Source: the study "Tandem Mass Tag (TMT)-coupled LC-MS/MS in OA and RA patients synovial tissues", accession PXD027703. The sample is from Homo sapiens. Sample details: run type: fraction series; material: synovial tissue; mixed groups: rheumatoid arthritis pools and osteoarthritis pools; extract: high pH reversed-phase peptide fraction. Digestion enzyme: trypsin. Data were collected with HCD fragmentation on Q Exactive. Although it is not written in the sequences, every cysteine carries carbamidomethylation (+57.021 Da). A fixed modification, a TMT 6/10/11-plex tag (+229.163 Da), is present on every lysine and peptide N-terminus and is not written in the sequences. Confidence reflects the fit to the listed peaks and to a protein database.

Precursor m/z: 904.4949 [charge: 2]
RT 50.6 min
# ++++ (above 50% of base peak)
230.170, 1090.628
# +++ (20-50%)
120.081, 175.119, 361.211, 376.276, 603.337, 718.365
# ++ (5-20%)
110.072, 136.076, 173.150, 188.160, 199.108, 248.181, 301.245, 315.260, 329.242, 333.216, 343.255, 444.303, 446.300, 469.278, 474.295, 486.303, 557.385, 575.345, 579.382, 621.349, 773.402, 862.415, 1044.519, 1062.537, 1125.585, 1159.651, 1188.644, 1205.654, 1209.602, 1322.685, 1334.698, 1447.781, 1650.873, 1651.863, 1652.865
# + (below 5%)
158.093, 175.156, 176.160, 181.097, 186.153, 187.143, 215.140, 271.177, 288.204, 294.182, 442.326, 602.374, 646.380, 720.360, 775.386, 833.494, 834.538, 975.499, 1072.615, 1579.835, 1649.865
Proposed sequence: MIEN(deam)GSLSFLPTLR, 99%
Mods: deamidation on N4
Molecular formula: C78[13C]4H135N18[15N]O24S
Calculated mass: 1806.9753 Da
Precursor mass error: -0.0 ppm
Bonds covered: 12 of 13
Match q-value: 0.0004
From protein: Biglycan (BGN, P21810)
Residues: 267-280
Species: Homo sapiens
Observed mass: 1806.975 Da
Residues the ladder does not order: P11-T12
Peak annotations: 230.170 [tag ion] | 1090.628 [y10] | 718.365 [b4] | 361.211 [b1] | 175.119 [y1] | 120.081 [Imm-F] | 603.337 [b3] | 474.295 [b2] | 1205.654 [y11] | 333.216 [a1] | 469.278 [y4-NH3] | 486.303 [y4] | 1334.698 [y12] | 1062.537 [b8] | 1209.602 [b9] | 446.300 [a2] | 1322.685 [b10] | 862.415 [b6] | 1447.781 [y13] | 1044.519 [b8-H2O] | 199.108 [internal PT] | 575.345 [a3] | 158.093 [y1-NH3] | 271.177 [y2-NH3] | 181.097 [internal PT-H2O] | 775.386 [b5] | 833.494 [y7] | 288.204 [y2] | 975.499 [b7] | 187.143 [internal TL-CO] | 215.140 [internal TL] | 1072.615 [y10-H2O]